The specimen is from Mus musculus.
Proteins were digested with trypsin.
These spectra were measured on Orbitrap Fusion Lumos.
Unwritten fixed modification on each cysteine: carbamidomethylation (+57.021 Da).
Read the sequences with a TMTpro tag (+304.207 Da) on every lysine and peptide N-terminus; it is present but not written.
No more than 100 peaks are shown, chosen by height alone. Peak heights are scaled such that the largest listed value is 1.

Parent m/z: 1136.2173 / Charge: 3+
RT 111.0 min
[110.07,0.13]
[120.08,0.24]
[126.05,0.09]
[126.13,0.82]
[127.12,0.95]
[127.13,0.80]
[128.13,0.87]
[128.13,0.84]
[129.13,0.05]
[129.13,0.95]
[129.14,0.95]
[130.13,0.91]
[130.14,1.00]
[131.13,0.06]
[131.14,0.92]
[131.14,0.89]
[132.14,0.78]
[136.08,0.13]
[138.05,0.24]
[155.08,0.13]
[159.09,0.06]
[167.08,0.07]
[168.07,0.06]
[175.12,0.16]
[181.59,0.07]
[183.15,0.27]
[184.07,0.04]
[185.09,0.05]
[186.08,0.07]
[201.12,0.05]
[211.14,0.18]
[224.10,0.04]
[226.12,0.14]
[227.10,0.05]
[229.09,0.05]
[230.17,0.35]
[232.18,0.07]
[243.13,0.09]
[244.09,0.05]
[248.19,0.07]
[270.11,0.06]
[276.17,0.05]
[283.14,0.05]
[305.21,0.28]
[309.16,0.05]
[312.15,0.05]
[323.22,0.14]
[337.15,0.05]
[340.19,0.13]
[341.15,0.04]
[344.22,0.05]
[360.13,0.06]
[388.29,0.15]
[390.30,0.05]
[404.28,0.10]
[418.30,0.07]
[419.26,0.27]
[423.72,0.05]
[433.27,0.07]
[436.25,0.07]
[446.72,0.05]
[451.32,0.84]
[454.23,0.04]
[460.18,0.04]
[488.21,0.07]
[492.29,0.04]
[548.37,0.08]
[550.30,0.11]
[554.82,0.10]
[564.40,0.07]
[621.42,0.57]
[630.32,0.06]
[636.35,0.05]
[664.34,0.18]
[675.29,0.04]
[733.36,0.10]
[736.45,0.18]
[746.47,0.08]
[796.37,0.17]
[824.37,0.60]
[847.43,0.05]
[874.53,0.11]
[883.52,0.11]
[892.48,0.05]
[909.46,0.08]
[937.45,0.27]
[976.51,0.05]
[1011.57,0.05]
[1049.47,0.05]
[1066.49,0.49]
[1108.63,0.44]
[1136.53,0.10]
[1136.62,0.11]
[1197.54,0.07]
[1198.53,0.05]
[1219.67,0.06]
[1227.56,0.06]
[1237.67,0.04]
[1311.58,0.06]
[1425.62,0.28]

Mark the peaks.
120.08 imm F, 126.13 reporter ion, 127.12 reporter ion, 127.13 reporter ion, 128.13 reporter ion, 128.13 reporter ion, 129.13 reporter ion, 129.13 reporter ion, 129.14 reporter ion, 130.13 reporter ion, 130.14 reporter ion, 131.13 reporter ion, 131.14 reporter ion, 131.14 reporter ion, 132.14 reporter ion, 155.08 int(PG), 183.15 int(PL-CO), 211.14 int(PL), 226.12 int(PGA), 227.10 int(EP), 229.09 int(GGN), 243.13 int(IE), 244.09 int(EN), 305.21 intact tag, 340.19 int(PLE), 360.13 int(MGGN), 419.26 b1, 451.32 y1, 454.23 int(NPLE), 488.21 int(PGAFD), 550.30 b2, 554.82 y8++, 564.40 y2, 621.42 y3, 636.35 a3, 664.34 b3, 736.45 y4, 796.37 a4, 824.37 b4, 883.52 y5, 909.46 a5, 937.45 b5, 1011.57 y7, 1049.47 b6-NH3, 1066.49 b6, 1108.63 y8, 1197.54 b7, 1219.67 y9-H2O, 1237.67 y9, 1311.58 b9, 1425.62 b10

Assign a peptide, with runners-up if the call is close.
NMNCIEMGGNPLENSGFEPGAFDGLK [confident, 99%]